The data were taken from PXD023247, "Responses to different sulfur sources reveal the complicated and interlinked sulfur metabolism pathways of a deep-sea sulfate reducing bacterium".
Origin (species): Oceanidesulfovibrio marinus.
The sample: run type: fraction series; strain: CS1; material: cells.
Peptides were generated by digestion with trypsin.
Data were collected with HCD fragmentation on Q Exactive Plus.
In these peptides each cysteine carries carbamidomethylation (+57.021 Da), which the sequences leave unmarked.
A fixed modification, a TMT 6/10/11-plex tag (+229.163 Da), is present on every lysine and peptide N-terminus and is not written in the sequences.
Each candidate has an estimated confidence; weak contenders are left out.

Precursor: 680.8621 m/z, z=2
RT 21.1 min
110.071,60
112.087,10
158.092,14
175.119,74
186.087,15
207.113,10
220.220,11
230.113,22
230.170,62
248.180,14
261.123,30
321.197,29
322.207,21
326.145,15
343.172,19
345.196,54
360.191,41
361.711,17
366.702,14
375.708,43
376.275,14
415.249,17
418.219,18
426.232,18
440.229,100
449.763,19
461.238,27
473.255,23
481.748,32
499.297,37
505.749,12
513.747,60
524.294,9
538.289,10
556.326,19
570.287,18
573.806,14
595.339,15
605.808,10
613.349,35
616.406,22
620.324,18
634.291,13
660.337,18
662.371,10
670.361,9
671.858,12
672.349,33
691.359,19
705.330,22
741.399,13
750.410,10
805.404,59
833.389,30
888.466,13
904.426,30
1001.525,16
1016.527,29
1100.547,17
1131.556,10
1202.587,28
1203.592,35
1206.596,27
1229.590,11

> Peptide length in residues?
Residue count: 10.

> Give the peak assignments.
112.087 is imm. R-17 | 158.092 is y1-17 | 175.119 is y1 | 230.170 is tag ion | 343.172 is y3-17 | 345.196 is b1 | 473.255 is b2 | 620.324 is b3 | 670.361 is y6 | 671.858 is prec-18^2 | 672.349 is prec-17^2 | 691.359 is b4 | 741.399 is y7 | 805.404 is b5 | 888.466 is y8 | 1001.525 is b7 | 1016.527 is y9

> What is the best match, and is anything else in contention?
DQFANPVGQR (99%)
Likely also present: NAPTHEM[+15.9949]LAQASEWGR/3 at m/z 681.67, with 415.249 is b2 | 418.219 is y3 | 613.349 is b4 | 634.291 is y5 | 705.330 is y6 | 750.410 is b5 | 833.389 is y7 | 904.426 is y8